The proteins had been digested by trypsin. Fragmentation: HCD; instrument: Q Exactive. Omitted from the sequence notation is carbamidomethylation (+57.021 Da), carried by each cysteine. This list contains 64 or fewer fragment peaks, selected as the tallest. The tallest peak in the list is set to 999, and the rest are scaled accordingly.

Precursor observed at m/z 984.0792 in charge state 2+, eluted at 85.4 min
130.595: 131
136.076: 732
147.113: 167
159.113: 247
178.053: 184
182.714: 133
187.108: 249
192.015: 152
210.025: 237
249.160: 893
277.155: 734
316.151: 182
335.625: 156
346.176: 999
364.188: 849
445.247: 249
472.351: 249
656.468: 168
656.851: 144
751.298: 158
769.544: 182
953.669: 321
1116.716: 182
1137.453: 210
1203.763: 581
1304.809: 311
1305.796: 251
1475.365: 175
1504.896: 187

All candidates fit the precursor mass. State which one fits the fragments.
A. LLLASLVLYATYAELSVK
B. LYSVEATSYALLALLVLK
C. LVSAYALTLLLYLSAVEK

Option B: LYSVEATSYALLALLVLK.

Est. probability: 99%
Fragment ions: imm(Y) (136.076); y1 (147.113); int(SV-CO) (159.113); int(SV) (187.108); a2 (249.160); b2 (277.155); int(SVE) (316.151); b3-H2O (346.176); b3 (364.188); b4-H2O (445.247); y4 (472.351); y6 (656.468); y7 (769.544); y9 (953.669); y11 (1203.763); y12 (1304.809); y14 (1504.896)